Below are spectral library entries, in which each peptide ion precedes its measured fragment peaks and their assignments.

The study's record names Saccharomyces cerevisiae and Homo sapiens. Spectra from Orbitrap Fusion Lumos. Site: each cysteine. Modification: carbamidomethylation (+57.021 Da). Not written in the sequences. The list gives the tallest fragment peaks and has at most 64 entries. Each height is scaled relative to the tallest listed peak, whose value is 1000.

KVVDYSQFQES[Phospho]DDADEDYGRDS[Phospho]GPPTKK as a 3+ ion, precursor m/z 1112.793
```text
178.273,385
183.149,283
216.098,145 int. SQ
228.171,100 b2
275.208,136 y2
299.245,92 a3
309.229,109 b3-H2O
327.240,190 b3
396.261,129
424.256,133 b4-H2O
442.267,344 b4
570.363,206 y5
577.337,119 a5
594.315,169 y11-H3PO4^2+
605.332,173 b5
627.384,281 y6
643.303,141 y11^2+
679.378,184
696.403,90 y7-H3PO4
716.349,141 y13-H3PO4^2+
765.339,101 y13^2+
794.384,138 y7
809.381,156 y15-H3PO4^2+
811.431,89 y8-H3PO4
820.422,134 b7
858.375,79 y15^2+
866.893,102 y16-H3PO4^2+
958.920,82
967.491,170 b8
975.451,94
1014.431,119
1015.008,105
1023.440,147
1041.477,186
1047.477,477
1047.811,1000
1053.479,81
1074.466,81
1078.958,124
1080.139,212 p-H3PO4^3+
1095.549,139 b9
1161.004,171
1161.504,267
1187.618,173 y11-H3PO4
1210.496,91
1216.524,152
1224.589,77 b10
1225.543,79
1258.027,86
1259.542,98
1268.548,238
1278.042,98
1285.598,104 y11
1286.556,94
1341.571,118
1350.078,179
1399.083,191 y24-H3PO4^2+
1407.594,211
1431.688,110 y13-H3PO4
1448.098,91
1457.119,298
1506.113,95 y26-H3PO4^2+
1506.632,201 b12
1507.152,190
```
Posterior probability: 0.98

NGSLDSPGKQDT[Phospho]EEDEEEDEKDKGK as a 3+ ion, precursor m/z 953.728
```text
172.072,612 b2
178.273,407
186.124,189 y2-H2O
204.135,321 y2
241.094,812 b3-H2O
242.078,153 b3-NH3
259.104,535 b3
283.177,354 int. PGK
314.219,118 y3-H2O
316.151,192 int. SLD
332.230,473 y3
354.178,206 b4-H2O
373.173,157 int. DEK
411.237,114 int. PGKQ
447.258,319 y4
452.180,131
469.206,117 b5-H2O
487.217,118 b5
526.264,127 int. PGKQD
531.292,120
539.213,122
556.238,159 b6-H2O
575.354,255 y5
594.777,187 y10-H2O^2+
613.296,125
661.293,132 y11^2+
686.385,121 y6-H2O
704.395,411 y6
738.345,123
819.421,307 y7
831.854,178 y14-H3PO4^2+
867.384,186
909.393,124
915.400,282
921.072,329 p-H3PO4^3+
930.455,158 y8-H2O
944.894,146
948.466,319 y8
982.414,179
1030.939,149
1045.958,159 y18-H3PO4^2+
1059.498,115 y9-H2O
1076.462,112
1077.508,299 y9
1085.478,343
1094.481,1000 y19-H3PO4^2+
1099.504,112 b11
1122.967,117
1128.993,145
1138.000,503 y20-H3PO4^2+
1143.471,193 y19^2+
1177.992,117 y20-H2O^2+
1186.505,154
1187.001,245
1188.534,170 y10-H2O
1195.511,434 y21-H3PO4^2+
1206.547,245 y10
1252.056,278 y22-H3PO4^2+
1296.067,160
1303.564,141 y11-H2O
1321.580,364 y11
1450.622,230 y12
1662.698,193 y14-H3PO4
1777.720,121 y15-H3PO4
```
Posterior probability: 0.99

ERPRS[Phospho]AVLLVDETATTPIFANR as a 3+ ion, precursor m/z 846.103
```text
159.092,174
169.098,259
175.119,174 y1
178.274,591
183.113,485
183.150,229
200.140,444
201.124,183
211.108,183
211.145,232
213.087,216
228.135,301
244.166,178
245.078,217
257.125,187
333.193,262
357.178,194
404.161,199
438.709,231 b7^2+
481.253,170
486.246,361 b8-H2O^2+
495.252,317 b8^2+
502.805,193 b9-H3PO4^2+
507.268,163 y4
551.795,266 b9^2+
552.230,171
601.332,157 b10^2+
609.854,265 b11-H3PO4^2+
649.837,200 b11-H2O^2+
658.841,206 b11^2+
717.406,1000 y6
733.437,346
767.481,186
807.446,158
808.105,239
813.445,396 p-H3PO4^3+
818.453,327 y7
826.360,255
865.455,283
917.987,276
919.502,714 y8
925.430,288
927.531,431
953.582,220
967.522,158
990.537,432 y9
1024.495,169
1051.556,328
1090.541,167
1091.584,460 y10
1122.595,276
1125.664,279
1196.706,170
1220.629,339 y11
1222.654,200
1223.646,466
1294.688,399
1297.748,200
1335.654,483 y12
1395.733,215
1398.799,224
1434.729,201 y13
1496.774,359
1595.841,201
```
Posterior probability: 0.99